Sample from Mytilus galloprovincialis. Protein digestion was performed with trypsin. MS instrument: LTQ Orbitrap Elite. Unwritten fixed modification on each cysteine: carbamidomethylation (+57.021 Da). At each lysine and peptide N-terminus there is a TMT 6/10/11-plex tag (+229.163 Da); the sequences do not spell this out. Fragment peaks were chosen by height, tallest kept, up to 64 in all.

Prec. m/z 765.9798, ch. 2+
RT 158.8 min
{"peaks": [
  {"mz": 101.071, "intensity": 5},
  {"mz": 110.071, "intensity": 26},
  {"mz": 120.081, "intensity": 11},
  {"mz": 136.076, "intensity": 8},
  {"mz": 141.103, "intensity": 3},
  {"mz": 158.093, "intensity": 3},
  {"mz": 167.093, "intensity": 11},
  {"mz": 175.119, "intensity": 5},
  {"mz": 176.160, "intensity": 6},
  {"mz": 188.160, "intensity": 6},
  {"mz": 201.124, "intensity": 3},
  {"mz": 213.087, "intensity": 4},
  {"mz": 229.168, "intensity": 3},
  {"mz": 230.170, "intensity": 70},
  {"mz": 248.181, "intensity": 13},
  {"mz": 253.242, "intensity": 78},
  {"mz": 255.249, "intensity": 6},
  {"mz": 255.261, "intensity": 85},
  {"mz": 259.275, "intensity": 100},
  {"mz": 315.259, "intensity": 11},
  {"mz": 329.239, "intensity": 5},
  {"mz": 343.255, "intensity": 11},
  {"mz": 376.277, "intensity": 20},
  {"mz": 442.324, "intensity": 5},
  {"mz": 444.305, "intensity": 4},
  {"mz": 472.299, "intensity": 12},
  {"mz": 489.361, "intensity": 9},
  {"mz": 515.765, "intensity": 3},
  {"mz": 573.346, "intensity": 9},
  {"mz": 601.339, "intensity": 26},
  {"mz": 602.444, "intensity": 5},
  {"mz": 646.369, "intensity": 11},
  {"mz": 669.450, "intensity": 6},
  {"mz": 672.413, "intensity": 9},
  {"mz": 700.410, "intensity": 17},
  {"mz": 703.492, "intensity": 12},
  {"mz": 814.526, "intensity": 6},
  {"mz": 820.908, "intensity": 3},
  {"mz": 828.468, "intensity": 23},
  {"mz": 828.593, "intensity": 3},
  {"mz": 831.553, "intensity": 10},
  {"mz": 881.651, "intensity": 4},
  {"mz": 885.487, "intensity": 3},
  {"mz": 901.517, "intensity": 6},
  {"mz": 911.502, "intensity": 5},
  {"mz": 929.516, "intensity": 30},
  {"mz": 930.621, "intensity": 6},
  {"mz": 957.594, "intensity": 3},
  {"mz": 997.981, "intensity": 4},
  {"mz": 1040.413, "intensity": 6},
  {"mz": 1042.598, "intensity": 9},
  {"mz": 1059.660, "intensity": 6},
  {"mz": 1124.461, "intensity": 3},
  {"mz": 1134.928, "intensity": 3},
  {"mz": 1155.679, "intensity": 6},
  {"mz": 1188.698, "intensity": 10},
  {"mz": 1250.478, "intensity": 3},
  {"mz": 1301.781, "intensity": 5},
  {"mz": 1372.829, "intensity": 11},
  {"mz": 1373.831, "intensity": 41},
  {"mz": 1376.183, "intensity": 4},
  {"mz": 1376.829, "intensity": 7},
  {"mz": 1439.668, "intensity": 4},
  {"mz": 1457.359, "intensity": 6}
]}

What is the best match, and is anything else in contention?
LEEVQTLLK
P(correct): 99%

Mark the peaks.
y(1): 376.277
y(2): 489.361
y(3): 602.444
y(4): 703.492
y(5): 831.553
y(6): 930.621
y(7): 1059.660
y(8): 1188.698
b(1): 343.255
b(2): 472.299
b(3): 601.339
b(4): 700.410
b(5): 828.468
b(6): 929.516
b(7): 1042.598
b(8): 1155.679
y(5)-NH3: 814.526
b(6)-H2O: 911.502
a(1): 315.259
a(2): 444.305
a(3): 573.346
a(4): 672.413
a(6): 901.517
imm Q: 101.071
intact tag: 230.170

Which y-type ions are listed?
y1, y2, y3, y4, y5, y6, y7 and y8.